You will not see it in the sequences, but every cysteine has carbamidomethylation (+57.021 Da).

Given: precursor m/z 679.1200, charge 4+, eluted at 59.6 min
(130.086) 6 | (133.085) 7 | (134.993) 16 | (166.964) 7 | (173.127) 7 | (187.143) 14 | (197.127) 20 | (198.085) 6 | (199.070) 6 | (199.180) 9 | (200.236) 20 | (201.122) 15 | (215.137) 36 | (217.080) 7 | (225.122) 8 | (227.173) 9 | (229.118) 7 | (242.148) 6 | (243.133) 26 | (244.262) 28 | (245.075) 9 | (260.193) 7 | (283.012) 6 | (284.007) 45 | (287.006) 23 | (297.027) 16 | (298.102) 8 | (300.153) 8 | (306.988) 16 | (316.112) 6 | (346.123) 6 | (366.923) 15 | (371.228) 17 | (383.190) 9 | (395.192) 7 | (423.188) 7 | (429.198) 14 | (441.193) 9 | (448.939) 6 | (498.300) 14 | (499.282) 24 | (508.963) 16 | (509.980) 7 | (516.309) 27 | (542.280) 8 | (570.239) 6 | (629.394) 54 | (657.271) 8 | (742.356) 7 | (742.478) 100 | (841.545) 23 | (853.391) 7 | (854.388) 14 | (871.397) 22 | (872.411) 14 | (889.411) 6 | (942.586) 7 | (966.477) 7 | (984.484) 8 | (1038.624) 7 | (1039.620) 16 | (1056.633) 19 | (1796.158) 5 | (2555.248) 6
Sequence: ELTDESLTLLEADILNTVLLQQLK at M+1 - high, 85%
Bonds covered: 9 of 23
Protein match: UBX domain-containing protein 2B (UBXN2B, Q14CS0)
Location: 308-331
Measured neutral mass: 2712.451 Da (M+1 peak)
Order taken from the database: E1-L2, T3-T8, L9-L15, L23-K24
Ion assignments: 130.086 (y1-NH3); 173.127 (internal SL-CO); 199.070 (internal TD-H2O); 199.180 (internal LL-CO); 201.122 (internal SL); 215.137 (a2); 217.080 (internal TD); 225.122 (b2-H2O); 227.173 (internal LL); 229.118 (internal DI); 242.148 (internal LQ); 243.133 (b2); 245.075 (internal DE); 260.193 (y2); 298.102 (internal EAD-H2O); 300.153 (internal ADI); 316.112 (internal EAD); 346.123 (internal TDE); 371.228 (y3-NH3); 429.198 (internal LEAD); 441.193 (b4-H2O); 498.300 (y4-H2O); 499.282 (y4-NH3); 516.309 (y4); 570.239 (b5-H2O); 629.394 (y5); 657.271 (b6-H2O); 742.478 (y6); 841.545 (y7); 871.397 (b8-H2O); 889.411 (b8); 942.586 (y8); 984.484 (b9-H2O); 1038.624 (y9-H2O); 1039.620 (y9-NH3); 1056.633 (y9)

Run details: organism=Homo sapiens. For digestion, trypsin was used. Tandem mass spectra were obtained by HCD.